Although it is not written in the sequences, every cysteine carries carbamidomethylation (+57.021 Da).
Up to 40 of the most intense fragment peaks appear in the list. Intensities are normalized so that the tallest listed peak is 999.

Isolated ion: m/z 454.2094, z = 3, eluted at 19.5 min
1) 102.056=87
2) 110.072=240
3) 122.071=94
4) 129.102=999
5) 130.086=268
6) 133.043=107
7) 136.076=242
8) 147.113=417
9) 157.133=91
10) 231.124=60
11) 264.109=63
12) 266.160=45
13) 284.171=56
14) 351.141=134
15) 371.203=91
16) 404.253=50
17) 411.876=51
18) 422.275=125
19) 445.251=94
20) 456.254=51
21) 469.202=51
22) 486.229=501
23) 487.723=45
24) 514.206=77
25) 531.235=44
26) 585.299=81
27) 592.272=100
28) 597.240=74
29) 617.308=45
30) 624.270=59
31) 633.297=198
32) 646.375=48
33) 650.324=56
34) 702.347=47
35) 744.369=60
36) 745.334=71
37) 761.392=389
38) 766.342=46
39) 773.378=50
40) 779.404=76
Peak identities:
mz,ion
147.113,y_1
766.342,y_7
487.723,y_9^2+
531.235,y_10^2+
624.270,y_12^2+
129.102,y_1-18
130.086,y_1-17
702.347,y_7-64
773.378,y_8-64
592.272,y_12-64^2+
157.133,a_2
102.056,imm. E
110.072,imm. H
Best hit: LADSHAESANAM(+15.99)K
Probability correct: 90%
Not ruled out: none found
Calculated mass: 1359.6089 Da; Bonds covered: 5 of 12; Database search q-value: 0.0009; Source protein: Laminin subunit gamma-2 (Lamc2, G5E874); Protein's organism: Mus musculus; Measured neutral mass: 1359.606 Da

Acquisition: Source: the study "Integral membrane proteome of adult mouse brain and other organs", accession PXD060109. Species sampled: Mus musculus. Sample conditions: genotype: wild type; material: lung; extract: integral membrane fraction (carbonate-extracted); time: adult. Proteins were subjected to digestion with trypsin.